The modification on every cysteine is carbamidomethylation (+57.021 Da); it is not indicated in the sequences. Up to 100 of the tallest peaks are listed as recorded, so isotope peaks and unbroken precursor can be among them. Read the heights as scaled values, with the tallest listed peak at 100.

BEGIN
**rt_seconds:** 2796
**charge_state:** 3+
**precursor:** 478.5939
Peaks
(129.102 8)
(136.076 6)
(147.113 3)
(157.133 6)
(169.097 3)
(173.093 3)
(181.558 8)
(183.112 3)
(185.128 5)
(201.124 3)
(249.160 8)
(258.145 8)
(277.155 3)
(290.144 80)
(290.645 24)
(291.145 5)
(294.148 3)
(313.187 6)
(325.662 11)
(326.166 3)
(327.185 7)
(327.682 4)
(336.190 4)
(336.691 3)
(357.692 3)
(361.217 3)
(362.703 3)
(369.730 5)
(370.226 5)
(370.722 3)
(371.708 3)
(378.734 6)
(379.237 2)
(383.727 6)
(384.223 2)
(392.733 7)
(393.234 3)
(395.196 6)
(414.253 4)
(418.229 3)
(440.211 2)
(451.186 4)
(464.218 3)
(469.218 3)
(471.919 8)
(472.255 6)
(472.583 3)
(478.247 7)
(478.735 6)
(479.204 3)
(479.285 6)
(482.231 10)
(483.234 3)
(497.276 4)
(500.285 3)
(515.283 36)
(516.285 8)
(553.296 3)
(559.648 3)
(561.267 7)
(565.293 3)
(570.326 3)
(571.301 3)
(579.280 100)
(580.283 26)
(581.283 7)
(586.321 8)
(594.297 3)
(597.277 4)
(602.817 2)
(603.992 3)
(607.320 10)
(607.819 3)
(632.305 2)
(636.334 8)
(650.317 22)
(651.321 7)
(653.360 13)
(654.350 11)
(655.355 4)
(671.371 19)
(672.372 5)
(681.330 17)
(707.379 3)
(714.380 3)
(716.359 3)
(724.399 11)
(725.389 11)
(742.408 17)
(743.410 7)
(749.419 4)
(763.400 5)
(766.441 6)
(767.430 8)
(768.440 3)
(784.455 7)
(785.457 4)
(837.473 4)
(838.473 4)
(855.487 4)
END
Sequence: QKEITALAPSTM[Oxidation]K [99%]
Chemical formula: C61H108N16O21S
Theoretical neutral mass: 1432.7596 Da
Precursor mass error: +0.2 ppm
Share of listed intensity explained: 67%
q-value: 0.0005
Measured neutral mass: 1432.760 Da
Stretches of unproven order: K2-A6
Assignments:
ion	m/z
y1-H2O	129.10
y1	147.11
AL-CO internal	157.13
AP internal	169.10
TA internal	173.09
AL internal	185.13
y5-CH4SO^2+	258.15
y5^2+	290.14
y5^2+ iso1	290.65
y5^2+ iso2	291.15
y2	294.15
y6^2+	325.66
y6^2+ iso1	326.17
b6-H2O^2+	327.19
b6^2+	336.19
b6^2+ iso1	336.69
b7-H2O^2+	383.73
b7-NH3^2+	384.22
b7^2+	392.73
b7^2+ iso1	393.23
y3	395.20
y4-CH4SO	418.23
y4-H2O	464.22
y4	482.23
y4 iso1	483.23
y5-CH4SO	515.28
y5-CH4SO iso1	516.29
y5-H2O	561.27
y5	579.28
y5 iso1	580.28
y5 iso2	581.28
y6-CH4SO	586.32
y6-H2O	632.31
y6	650.32
y6 iso1	651.32
y12^2+	653.36
b6-NH3	654.35
b6-NH3 iso1	655.36
b6	671.37
b6 iso1	672.37
y7	763.40
b7-H2O	766.44
b7-NH3	767.43
b7	784.46
b7 iso1	785.46
b8-NH3	838.47
b8	855.49

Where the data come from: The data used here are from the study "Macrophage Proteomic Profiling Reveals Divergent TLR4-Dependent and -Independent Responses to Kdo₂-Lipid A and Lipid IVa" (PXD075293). The sample comes from Mus musculus. Conditions of this sample: strain: immortalized bone-marrow-derived macrophages (iBMDM); material: cells; genotype: wild type; treatment: Pam3CSK4 priming then transfected Kdo2-lipid A (double stimulation); time: 6 h priming then 24 h transfection. For digestion, trypsin was used. The measurements used LTQ Orbitrap Elite as the mass spectrometer and HCD for fragmentation.